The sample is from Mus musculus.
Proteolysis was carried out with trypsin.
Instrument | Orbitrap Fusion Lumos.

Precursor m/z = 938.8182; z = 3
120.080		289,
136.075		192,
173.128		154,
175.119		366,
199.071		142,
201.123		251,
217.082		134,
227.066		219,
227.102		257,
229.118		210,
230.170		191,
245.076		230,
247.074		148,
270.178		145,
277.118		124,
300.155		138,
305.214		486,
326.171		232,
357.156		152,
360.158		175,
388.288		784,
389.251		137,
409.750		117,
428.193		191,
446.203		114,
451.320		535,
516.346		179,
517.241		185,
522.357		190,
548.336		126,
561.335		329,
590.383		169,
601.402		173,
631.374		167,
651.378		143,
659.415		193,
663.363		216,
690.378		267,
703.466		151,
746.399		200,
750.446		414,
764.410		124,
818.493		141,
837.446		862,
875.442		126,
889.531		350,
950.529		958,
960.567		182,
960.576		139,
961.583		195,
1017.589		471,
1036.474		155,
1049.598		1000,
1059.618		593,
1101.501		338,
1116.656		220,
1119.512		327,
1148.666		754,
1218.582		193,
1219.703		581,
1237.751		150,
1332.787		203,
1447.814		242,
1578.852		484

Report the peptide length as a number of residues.
Its length is 22 residues.

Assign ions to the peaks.
y1	175.119
y3	389.251
y5	561.335
y6	690.378
y7	837.446
y8	950.529
y9	1049.598
y10	1148.666
y11	1219.703
y12	1332.787
y13	1447.814
y14	1578.852
b2	245.076
b6	1036.474
b2-H2O	227.066
b7-H2O	1119.512
b8-H2O	1218.582
a2	217.082
int TV-CO	173.128
int TV	201.123
int DL	229.118
int MD	247.074
int FE	277.118
int DLA	300.155
int MDL	360.158
int DK(+304.21)	548.336
int DDK(+304.21)	663.363
int DDK(+304.21)T	764.410
immonium F	120.080
cleaved tag	305.214

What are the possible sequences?
EDEDDK(+304.21)TVMDLAVVLFETATLR
Confidence in the match: confident